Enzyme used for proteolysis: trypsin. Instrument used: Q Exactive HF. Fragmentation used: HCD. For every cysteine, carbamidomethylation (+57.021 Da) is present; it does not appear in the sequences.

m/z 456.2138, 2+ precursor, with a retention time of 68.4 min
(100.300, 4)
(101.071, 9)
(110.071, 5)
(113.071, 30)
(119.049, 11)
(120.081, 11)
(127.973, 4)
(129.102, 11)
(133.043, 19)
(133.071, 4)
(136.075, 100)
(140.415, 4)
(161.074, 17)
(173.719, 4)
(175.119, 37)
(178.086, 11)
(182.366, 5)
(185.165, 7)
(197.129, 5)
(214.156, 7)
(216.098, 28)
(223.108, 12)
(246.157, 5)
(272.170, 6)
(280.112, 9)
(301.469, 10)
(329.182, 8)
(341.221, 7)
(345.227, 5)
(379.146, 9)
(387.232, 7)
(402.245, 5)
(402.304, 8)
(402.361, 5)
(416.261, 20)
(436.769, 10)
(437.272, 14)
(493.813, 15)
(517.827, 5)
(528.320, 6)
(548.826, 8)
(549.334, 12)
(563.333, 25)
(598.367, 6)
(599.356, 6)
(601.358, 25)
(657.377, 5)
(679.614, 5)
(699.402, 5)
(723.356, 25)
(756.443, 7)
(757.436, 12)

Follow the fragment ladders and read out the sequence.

Precursor m/z 456.2138 at 2+ works out to 910.413 Da neutral mass.

From a start of water plus a proton (19.018), the y ions read from the C-terminal end:
y1 175.119: +156.101 = R
y2 246.157: +71.038 = A
y3 345.227: +99.070 = V
y4 416.261: +71.034 = A
y5 563.333: +147.072 = F
y6 723.356: +160.023 = C(+57.02)
From: last y ion; to: whole peptide (MH+); difference: 188.06 = possibly G + M, or S + T (order not shown)

Result: <gap 188.06>CFAVAR, incomplete where a mass is shown.

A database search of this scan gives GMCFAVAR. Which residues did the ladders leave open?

The gap of 188.06 is GM, calculated 188.062.
The peptide's calculated mass is 910.415 Da.

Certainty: secure
Interpreted peaks: 120.081 (imm. F); 133.043 (imm. C(cam)); 161.074 (a(2)); 175.119 (y(1)); 246.157 (y(2)); 345.227 (y(3)); 379.146 (int CFA); 416.261 (y(4)); 563.333 (y(5)); 723.356 (y(6))